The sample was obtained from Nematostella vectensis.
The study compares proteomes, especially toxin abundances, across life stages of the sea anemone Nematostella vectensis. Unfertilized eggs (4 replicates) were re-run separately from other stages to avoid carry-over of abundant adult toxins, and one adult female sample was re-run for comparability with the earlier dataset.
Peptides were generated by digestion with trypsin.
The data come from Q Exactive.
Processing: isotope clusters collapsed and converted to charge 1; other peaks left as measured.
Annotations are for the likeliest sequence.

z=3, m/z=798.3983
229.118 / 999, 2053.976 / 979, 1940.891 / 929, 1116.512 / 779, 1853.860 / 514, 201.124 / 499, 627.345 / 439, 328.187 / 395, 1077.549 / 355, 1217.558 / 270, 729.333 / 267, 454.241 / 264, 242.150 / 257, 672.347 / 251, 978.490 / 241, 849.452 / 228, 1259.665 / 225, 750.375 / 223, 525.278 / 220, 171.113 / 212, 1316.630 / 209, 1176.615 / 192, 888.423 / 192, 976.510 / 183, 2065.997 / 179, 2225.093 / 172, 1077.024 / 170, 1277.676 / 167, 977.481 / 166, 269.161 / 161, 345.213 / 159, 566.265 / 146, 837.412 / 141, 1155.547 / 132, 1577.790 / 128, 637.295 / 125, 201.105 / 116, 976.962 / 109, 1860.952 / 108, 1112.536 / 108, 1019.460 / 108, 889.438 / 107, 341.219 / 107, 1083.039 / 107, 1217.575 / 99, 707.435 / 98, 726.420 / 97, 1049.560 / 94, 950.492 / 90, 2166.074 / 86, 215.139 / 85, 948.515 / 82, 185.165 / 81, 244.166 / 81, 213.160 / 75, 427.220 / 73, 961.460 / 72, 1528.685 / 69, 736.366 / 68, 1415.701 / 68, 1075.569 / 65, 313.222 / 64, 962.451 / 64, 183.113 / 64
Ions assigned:
y3 345.213
y6 627.345
y7 726.420
y9 976.510
y10 1075.569
b5 566.265
b6 729.333
b10 1155.547
y3-17 328.187
Leading candidate: [Carbamyl]-HTAVNYPLTDYVSYVPNAPTK, probability 35%